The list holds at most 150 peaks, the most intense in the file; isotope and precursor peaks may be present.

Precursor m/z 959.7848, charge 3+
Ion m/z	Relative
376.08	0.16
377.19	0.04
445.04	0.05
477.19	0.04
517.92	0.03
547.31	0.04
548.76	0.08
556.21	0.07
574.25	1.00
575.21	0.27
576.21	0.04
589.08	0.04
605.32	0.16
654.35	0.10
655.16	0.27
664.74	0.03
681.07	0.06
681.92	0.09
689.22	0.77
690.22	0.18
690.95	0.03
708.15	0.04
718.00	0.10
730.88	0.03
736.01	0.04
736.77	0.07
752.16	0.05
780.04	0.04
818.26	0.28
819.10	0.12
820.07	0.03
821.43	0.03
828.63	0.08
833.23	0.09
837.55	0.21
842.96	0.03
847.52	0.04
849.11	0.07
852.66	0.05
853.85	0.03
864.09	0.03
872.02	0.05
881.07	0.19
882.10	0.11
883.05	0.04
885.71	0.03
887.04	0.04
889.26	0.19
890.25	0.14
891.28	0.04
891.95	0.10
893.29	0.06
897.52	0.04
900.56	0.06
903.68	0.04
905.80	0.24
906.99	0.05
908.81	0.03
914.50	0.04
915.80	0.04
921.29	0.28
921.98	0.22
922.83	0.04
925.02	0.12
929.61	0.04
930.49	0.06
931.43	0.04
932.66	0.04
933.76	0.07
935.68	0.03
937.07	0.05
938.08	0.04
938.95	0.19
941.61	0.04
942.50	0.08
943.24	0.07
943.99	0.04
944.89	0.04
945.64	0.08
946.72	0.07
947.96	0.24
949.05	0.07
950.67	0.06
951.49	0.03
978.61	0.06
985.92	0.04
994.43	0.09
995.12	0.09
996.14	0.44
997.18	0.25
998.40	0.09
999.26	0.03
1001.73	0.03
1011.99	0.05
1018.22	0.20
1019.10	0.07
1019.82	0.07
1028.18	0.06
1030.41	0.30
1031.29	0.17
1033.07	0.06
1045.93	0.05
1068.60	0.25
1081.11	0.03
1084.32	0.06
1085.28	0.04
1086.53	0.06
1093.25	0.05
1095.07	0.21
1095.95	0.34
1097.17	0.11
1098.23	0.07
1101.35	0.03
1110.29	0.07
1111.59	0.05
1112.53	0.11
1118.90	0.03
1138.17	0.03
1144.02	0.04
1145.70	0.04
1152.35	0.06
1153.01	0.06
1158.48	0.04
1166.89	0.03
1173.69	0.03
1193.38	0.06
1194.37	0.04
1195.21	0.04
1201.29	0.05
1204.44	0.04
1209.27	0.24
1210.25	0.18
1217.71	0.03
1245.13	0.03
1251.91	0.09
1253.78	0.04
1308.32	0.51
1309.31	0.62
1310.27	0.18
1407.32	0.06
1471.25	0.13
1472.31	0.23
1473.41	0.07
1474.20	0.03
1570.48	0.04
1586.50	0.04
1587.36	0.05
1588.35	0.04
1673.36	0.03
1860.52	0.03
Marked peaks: 376.08 (y1 +K(+229.16)), 477.19 (y2 +T), 574.25 (y3 +P), 689.22 (y4 +D), 818.26 (y5 +E), 889.26 (y6 +A), 1018.22 (y7 +E), 1204.44 (y8 +W), 708.15 (b4), 1209.27 (b8), 605.32 (b8++), 1308.32 (b9 +V), 1586.50 (b11 +YD), 837.55 (b12++ +S), 995.12 (b14++ +WE), 1030.41 (b15++ +A), 1095.07 (b16++ +E), 1251.91 (b19++ +DPT), 556.21 (y3-H2O), 921.29 (b13-H2O++), 377.19 (y1 13C), 575.21 (y3 13C), 690.22 (y4 13C), 819.10 (y5 13C), 1019.10 (y7 13C), 1210.25 (b8 13C)
What it could be:
#1 (+229.16)-MSEMC(+57.02)EVLVYDSWEAEDPTK(+229.16) (99%)
Modified residues: a TMT 6/10/11-plex tag on the N-terminus, carbamidomethylation on C5 and a TMT 6/10/11-plex tag on K20
Monoisotopic mass: 2876.3324 Da
Mass error: +0.1 ppm
Protein match: NADH dehydrogenase [ubiquinone] 1 alpha subcomplex subunit 10, mitochondrial (Ndufa10, Q99LC3)
Position in protein: 249-268
Observed mass: 2876.333 Da

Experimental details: Sample origin: Mus musculus. The enzyme used for digestion was trypsin. Fragmented using CID. Fragment tolerance: 0.5 m/z.